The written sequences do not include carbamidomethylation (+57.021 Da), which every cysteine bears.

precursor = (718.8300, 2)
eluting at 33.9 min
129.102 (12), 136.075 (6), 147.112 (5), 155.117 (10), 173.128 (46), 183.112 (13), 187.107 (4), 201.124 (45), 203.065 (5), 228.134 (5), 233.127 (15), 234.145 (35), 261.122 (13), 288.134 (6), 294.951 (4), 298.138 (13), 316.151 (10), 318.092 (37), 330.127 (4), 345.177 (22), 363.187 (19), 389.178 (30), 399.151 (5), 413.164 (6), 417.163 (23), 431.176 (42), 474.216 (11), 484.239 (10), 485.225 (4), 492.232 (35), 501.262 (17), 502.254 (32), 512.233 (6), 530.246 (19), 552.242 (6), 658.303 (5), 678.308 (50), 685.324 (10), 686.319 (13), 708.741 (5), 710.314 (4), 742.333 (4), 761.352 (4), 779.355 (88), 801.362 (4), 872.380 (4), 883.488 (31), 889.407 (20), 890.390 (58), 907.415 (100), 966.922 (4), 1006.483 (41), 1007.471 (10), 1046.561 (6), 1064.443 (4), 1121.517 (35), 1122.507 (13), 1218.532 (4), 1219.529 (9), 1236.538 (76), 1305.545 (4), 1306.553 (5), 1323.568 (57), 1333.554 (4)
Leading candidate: LSDDVQTWQ[Deamidated]ESK
Confidence in the match: 0.99
Mods: deamidation on Q9
Monoisotopic mass: 1435.6467 Da
Mass error: -0.9 ppm
Cleavages seen: 11 of 11
Organism: Homo sapiens
Explained peaks:
y7+	907.415
y6+	779.355
y10+	1236.538
y7-NH3+	890.390
y11+	1323.568
y5+	678.308
a2+	173.128
b2+	201.124
b4+	431.176
y8+	1006.483
internal SDD	318.092
y4+	492.232
y2+	234.145
y9+	1121.517
a5+	502.254
internal SDDV	417.163
y3-H2O+	345.177
y7-H2O+	889.407
b5+	530.246
y3+	363.187
b2-H2O+	183.112
b3-H2O+	298.138
y1-H2O+	129.102
y4-H2O+	474.216
b3+	316.151
internal TW	288.134
b5-H2O+	512.233
b4-H2O+	413.164
internal SD	203.065
y11-NH3+	1306.553
internal VQ	228.134
y1+	147.112
b6+	658.303
y10-H2O+	1218.532
y6-H2O+	761.352
internal DDV	330.127
precursor-NH3++	710.314

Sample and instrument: Organism of origin: Homo sapiens. How were the ions fragmented? By HCD.